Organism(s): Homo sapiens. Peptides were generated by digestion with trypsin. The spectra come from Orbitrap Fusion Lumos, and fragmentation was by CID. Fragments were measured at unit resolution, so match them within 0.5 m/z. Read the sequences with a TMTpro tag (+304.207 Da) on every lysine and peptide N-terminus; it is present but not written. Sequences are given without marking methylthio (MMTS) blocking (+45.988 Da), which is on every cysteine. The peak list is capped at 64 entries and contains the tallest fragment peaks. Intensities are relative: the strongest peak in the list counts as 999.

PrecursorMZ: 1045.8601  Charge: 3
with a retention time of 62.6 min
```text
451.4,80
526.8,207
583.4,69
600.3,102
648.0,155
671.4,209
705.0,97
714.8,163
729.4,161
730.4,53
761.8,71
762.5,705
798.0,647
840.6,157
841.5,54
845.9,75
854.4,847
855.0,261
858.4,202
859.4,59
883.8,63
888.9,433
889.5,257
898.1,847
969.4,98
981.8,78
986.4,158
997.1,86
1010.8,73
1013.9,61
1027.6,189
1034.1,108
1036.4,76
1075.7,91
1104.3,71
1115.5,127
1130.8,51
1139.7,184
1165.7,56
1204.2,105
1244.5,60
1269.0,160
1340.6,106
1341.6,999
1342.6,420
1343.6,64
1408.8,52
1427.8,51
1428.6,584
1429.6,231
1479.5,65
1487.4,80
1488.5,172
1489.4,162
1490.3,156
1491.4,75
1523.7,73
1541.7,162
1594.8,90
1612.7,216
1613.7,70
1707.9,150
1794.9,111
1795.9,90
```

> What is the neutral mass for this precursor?
Mass (neutral) 3134.558 Da, computed as (m/z − 1.00728) × 3.

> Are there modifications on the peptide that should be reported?
No, nothing to report.

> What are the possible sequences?
- KAEDIENDALSPEEQEECK | 99%

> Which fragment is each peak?
451.4 = y(1)+, 600.3 = y(2)+, 729.4 = y(3)+, 858.4 = y(4)+, 986.4 = y(5)+, 1115.5 = y(6)+, 1244.5 = y(7)+, 1341.6 = y(8)+, 671.4 = y(8)++, 1428.6 = y(9)+, 714.8 = y(9)++, 1541.7 = y(10)+, 1612.7 = y(11)+, 526.8 = b(4)++, 1165.7 = b(5)+, 648.0 = b(6)++, 1408.8 = b(7)+, 705.0 = b(7)++, 1594.8 = b(9)+, 798.0 = b(9)++, 1707.9 = b(10)+, 854.4 = b(10)++, 1794.9 = b(11)+, 898.1 = b(11)++, 1075.7 = b(14)++, 1139.7 = b(15)++, 1204.2 = b(16)++, 1269.0 = b(17)++, 969.4 = y(5)-NH3+, 888.9 = b(11)-H2O++, 1130.8 = b(15)-H2O++, 762.5 = b(8)++ or y(10)-H2O++, 730.4 = y(3)+ M+1, 859.4 = y(4)+ M+1, 1342.6 = y(8)+ M+1, 1429.6 = y(9)+ M+1, 1613.7 = y(11)+ M+1, 1795.9 = b(11)+ M+1

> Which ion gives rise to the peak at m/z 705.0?
m/z 705.0, ion b(7)++, the first 7 residues (KAEDIEN), charge 2+.